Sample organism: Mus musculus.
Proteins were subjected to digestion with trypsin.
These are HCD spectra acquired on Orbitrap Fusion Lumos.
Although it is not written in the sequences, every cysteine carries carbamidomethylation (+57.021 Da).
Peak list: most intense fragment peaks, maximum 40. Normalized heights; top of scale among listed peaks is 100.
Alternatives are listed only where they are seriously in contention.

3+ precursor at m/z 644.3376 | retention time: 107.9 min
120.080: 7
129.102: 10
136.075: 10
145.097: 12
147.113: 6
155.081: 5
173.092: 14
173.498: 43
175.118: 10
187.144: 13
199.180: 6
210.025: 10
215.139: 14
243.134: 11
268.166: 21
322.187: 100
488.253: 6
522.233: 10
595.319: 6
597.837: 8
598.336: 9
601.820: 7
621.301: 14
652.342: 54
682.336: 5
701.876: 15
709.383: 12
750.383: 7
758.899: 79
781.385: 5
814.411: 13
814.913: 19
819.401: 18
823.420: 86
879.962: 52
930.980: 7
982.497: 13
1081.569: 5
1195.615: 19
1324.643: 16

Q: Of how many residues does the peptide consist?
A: Residues: 17.

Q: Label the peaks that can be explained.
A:
| m/z | ion |
|---|---|
| 120.080 | imm(F) |
| 145.097 | a2 |
| 155.081 | b2-H2O |
| 173.092 | b2 |
| 175.118 | y1 |
| 187.144 | internal TL-CO |
| 215.139 | internal TL |
| 243.134 | internal LE |
| 268.166 | b3-H2O |
| 322.187 | y2 |
| 488.253 | y8 2+ |
| 601.820 | y10 2+ |
| 652.342 | y11 2+ |
| 701.876 | y12 2+ |
| 750.383 | y13-NH3 2+ |
| 758.899 | y13 2+ |
| 814.411 | y14-H2O 2+ |
| 814.913 | y14-NH3 2+ |
| 819.401 | y7 |
| 823.420 | y14 2+ |
| 879.962 | y15 2+ |

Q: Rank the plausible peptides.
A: ATLENVTNLRPVGEDFR
Confidence: 99%

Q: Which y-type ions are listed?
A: y1, y2, y7, y8, y10, y11, y12, y13, y14 and y15.

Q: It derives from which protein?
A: CXXC motif containing zinc binding protein (Czib, Q8BHG2), residues 10 to 26.